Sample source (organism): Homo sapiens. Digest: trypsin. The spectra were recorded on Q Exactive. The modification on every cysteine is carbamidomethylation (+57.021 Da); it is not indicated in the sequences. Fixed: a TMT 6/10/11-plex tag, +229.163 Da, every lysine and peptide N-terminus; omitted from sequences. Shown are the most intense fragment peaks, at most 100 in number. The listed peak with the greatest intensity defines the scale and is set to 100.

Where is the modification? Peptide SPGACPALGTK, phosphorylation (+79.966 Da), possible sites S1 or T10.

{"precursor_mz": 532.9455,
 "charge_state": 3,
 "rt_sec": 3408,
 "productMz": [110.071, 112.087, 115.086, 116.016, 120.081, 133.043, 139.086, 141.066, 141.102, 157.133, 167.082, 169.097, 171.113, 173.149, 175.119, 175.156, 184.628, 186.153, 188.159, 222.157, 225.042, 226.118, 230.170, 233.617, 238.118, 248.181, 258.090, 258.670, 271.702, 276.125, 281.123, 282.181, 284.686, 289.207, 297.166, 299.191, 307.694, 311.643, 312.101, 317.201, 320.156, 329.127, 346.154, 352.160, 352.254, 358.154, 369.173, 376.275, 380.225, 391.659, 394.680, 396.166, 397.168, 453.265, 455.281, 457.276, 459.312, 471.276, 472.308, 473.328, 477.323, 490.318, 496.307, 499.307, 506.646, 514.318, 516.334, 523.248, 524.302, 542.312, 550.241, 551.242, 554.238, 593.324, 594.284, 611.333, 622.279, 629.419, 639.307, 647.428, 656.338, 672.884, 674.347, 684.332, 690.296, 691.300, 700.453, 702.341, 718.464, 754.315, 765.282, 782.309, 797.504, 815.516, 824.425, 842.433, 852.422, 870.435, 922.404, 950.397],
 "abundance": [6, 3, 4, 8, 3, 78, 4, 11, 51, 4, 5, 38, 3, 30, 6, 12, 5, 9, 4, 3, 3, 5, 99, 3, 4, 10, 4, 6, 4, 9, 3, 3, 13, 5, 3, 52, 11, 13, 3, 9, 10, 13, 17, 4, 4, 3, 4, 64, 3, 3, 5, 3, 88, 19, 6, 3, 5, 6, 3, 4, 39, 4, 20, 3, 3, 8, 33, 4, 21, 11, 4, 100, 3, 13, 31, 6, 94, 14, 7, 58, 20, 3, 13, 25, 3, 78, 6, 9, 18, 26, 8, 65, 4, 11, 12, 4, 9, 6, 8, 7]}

The signal assigned to b1+ at 397.168, b3+ at 551.242 and b4+ at 622.279 is compatible with S1 and not with T10. Site assignment: S1 (S[Phospho]PGACPALGTK).

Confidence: very high
Assignments: b3+ 551.242, cleaved tag 230.170, b4+ 622.279, b1+ 397.168, imm C(cam) 133.043, b5+ 782.309, y1+ 376.275, y4+ 647.428, int(PA-CO) 141.102, y2+ 477.323, int(PA) 169.097, y3-H2O+ 516.334, a4+ 594.284, a5+ 754.315, b5-H3PO4+ 684.332, b4-H3PO4+ 524.302, b3-H3PO4+ 453.265, y5+ 718.464, y4-H2O+ 629.419, int(ACP) 329.127, y6+ 815.516, b7-H3PO4+ 852.422, a7+ 922.404, b7+ 950.397, y3-H2O++ 258.670, y5-H2O+ 700.453, y2-H2O+ 459.312, int(PGA) 226.118, y6-H2O+ 797.504, a1+ 369.173, a3+ 523.248, int(CP) 258.090, int(PAL) 282.181, int(LG) 171.113, int(PGACPA) 554.238